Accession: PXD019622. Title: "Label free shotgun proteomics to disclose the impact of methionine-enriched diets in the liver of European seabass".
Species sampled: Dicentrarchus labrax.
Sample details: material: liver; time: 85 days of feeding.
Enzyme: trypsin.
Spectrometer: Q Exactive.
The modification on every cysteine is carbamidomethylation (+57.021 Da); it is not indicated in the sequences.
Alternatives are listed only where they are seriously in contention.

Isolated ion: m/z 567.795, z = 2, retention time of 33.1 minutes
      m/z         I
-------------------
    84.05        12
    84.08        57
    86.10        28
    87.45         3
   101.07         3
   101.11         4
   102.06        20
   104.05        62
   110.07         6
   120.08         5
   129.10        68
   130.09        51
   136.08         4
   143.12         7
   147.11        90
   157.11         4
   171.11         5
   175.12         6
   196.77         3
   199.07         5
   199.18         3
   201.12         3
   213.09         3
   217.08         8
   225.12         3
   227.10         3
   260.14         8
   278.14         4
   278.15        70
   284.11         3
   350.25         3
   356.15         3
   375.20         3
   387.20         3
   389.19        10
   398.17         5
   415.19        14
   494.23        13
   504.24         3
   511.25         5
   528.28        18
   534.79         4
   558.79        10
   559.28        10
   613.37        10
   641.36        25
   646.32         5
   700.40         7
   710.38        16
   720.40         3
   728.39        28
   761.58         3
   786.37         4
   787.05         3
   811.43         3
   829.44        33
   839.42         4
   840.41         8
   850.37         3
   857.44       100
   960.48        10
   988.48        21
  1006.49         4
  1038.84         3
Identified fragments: y1 +K = 147.11 | y2 +M = 278.15 | y4 +SE = 494.23 | y6 +IL = 720.40 | b3 +REE = 415.19 | b4 +I = 528.28 | b5 +L = 641.36 | b6 +S = 728.39 | b7 +E = 857.44 | b8 +M = 988.48 | y1-18 = 129.10 | y1-17 = 130.09 | y2-18 = 260.14 | y3-18 = 389.19 | y8-18 = 960.48 | b3-17 = 398.17 | b4-17 = 511.25 | b6-18 = 710.38 | b7-18 = 839.42 | b7-17 = 840.41 | a3 = 387.20 | a5 = 613.37 | a6 = 700.40 | a7 = 829.44 | parent-18^2 = 558.79 | parent-17^2 = 559.28 | internal SE-18 = 199.07 | internal LS = 201.12 | internal SE = 217.08 | E-18 immonium = 84.05 | K-17 immonium = 84.08 | L/I immonium = 86.10 | K immonium = 101.11 | E immonium = 102.06 | M immonium = 104.05
Leading candidate: REEILSEMK
Reliability: 99%
Monoisotopic mass: 1133.5751 Da | Backbone bonds with an ion: 6 of 8 | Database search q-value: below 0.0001 | From protein: APOBEC1 complementation factor (a1cf, A0A8C4F0L1) | Precursor neutral mass: 1133.575 Da